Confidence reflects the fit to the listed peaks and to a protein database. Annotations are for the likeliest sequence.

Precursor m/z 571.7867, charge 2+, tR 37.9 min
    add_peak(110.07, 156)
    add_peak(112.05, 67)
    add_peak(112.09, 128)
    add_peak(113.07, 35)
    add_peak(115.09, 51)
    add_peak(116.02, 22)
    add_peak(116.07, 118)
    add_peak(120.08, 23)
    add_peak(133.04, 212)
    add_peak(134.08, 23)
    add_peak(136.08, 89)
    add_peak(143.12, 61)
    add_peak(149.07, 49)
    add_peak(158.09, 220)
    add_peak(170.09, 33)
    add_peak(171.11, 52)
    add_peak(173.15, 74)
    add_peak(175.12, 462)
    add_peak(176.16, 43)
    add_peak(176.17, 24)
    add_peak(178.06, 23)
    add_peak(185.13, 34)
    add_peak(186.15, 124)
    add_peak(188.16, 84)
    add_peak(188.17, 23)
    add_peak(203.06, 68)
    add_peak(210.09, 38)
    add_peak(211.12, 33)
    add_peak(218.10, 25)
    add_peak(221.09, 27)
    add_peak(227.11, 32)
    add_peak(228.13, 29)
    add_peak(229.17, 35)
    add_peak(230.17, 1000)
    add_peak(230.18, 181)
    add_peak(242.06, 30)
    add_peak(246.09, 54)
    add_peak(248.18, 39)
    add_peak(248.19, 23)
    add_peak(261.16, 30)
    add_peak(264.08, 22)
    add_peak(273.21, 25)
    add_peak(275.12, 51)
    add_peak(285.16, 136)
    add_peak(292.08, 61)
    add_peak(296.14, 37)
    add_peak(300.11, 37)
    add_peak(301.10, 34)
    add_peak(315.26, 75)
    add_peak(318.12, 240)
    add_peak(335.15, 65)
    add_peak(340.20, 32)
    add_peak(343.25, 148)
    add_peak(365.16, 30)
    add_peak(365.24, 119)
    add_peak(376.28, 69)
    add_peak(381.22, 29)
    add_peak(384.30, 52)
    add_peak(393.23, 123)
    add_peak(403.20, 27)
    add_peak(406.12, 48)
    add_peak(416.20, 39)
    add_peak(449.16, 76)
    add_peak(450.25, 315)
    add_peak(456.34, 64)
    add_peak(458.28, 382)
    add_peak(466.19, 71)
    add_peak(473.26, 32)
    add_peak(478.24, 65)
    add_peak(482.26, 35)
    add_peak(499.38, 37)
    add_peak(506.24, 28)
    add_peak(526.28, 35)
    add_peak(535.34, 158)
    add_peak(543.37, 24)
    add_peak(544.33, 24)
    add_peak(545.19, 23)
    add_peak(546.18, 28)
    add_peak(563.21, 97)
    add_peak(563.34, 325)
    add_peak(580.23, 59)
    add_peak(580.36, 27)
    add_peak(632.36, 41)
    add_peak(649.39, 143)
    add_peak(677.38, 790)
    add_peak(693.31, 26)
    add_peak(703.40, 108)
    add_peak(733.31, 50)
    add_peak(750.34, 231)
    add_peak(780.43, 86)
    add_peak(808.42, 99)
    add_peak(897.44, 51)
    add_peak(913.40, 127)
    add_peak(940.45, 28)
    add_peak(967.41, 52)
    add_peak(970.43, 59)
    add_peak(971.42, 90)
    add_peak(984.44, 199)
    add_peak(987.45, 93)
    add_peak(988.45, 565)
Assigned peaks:
175.12,y1
335.15,y2
466.19,y3
580.23,y4
693.31,y5
750.34,y6
393.23,b1
450.25,b2
563.34,b3
677.38,b4
808.42,b5
158.09,y1-17
318.12,y2-17
449.16,y3-17
563.21,y4-17
733.31,y6-17
365.24,a1
535.34,a3
649.39,a4
780.43,a5
285.16,int(GLN)
406.12,int(NMC[+57.0215])
416.20,int(GLNM)
112.09,imm(R-17)
133.04,imm(C(cam))
136.08,imm(Y)
230.17,whole tag
Candidates:
#1 [+229.1629]-YGLNMC[+57.0215]R (very high)
Calculated monoisotopic mass: 1141.5575 Da | Precursor mass error: +1.2 ppm | Share of listed intensity explained: 53% | Organism: Homo sapiens | Neutral mass: 1141.559 Da | Order taken from the database: none

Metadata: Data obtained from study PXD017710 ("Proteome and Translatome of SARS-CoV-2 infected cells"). Source organism: Homo sapiens. The sample: run type: fraction series; material: cells; fraction: 4. Cleaved with trypsin. Instrument = Q Exactive HF; fragmentation = HCD.